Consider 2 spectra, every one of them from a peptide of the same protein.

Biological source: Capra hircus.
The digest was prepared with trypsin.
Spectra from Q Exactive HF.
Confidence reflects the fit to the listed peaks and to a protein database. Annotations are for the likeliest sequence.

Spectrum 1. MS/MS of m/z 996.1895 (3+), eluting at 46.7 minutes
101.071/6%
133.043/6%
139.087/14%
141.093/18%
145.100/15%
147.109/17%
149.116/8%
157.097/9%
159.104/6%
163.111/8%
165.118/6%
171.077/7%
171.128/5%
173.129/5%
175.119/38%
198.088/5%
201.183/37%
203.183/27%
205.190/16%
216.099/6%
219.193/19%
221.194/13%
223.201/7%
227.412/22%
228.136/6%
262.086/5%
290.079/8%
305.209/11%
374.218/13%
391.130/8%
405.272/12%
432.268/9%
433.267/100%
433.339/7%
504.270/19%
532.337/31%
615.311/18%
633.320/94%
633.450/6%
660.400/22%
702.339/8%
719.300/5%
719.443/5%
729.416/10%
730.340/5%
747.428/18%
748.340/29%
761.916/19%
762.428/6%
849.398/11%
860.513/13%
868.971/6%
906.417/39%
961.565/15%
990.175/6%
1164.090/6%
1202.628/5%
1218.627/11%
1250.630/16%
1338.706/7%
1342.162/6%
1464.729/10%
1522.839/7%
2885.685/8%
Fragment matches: 101.071 (immonium Q), 133.043 (immonium C(cam)), 175.119 (y1), 198.088 (int(QS-H2O)), 216.099 (int(QS)), 228.136 (int(VQ)), 262.086 (int(TC[+57.0215])), 290.079 (int(C[+57.0215]E)), 391.130 (int(TC[+57.0215]E)), 405.272 (a1), 433.267 (b1), 504.270 (y4), 532.337 (b2), 615.311 (y5-H2O), 633.320 (y5), 660.400 (b3), 729.416 (b4-H2O), 730.340 (y6-H2O), 747.428 (b4), 748.340 (y6), 761.916 (y11(2+)), 849.398 (y7), 860.513 (b5), 868.971 (y13(2+)), 906.417 (y8), 961.565 (b6), 990.175 (precursor-H2O(3+)), 1164.090 (y18(2+)), 1250.630 (b8), 1338.706 (y9), 1464.729 (b10), 1522.839 (y11)
Assignment: [+304.2054]-QVQSLTC[+57.0215]EVDALK[+304.2054]GTN[+0.9840]ESLER
ID confidence: very strong, 99%

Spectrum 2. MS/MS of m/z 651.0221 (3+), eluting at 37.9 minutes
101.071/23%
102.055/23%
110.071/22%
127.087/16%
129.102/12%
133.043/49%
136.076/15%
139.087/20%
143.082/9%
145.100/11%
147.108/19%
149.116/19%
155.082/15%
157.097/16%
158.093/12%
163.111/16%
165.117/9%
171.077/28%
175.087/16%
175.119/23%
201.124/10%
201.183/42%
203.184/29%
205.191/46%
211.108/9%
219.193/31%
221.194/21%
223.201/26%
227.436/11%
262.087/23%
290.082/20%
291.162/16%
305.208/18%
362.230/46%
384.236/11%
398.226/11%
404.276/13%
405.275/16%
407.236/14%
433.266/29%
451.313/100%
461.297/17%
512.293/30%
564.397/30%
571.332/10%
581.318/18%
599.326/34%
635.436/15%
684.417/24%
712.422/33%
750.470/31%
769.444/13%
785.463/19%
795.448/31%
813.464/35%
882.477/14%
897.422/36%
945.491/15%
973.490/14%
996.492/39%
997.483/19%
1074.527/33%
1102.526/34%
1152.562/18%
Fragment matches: 101.071 (immonium Q), 102.055 (immonium E), 133.043 (immonium C(cam)), 291.162 (b5-H2O(2+)), 384.236 (b3), 398.226 (b7-H2O(2+)), 407.236 (b7(2+)), 451.313 (y1), 512.293 (b4), 564.397 (y2), 571.332 (a5), 581.318 (b5-H2O), 599.326 (b5), 635.436 (y3), 684.417 (a6), 712.422 (b6), 750.470 (y4), 785.463 (a7), 795.448 (b7-H2O), 813.464 (b7), 945.491 (a8), 973.490 (b8), 1102.526 (b9)
Assignment: RQVQSLTC[+57.0215]EVDALK[+304.2054]
ID confidence: very strong, 99%

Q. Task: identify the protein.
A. Vimentin (VIM, A0A8C2RX05).

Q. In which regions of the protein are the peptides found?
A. RQVQSLTCEVDALK (446-459), QVQSLTCEVDALKGTNESLER (447-467).

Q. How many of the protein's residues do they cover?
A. 22 of the 566 residues, or 4%.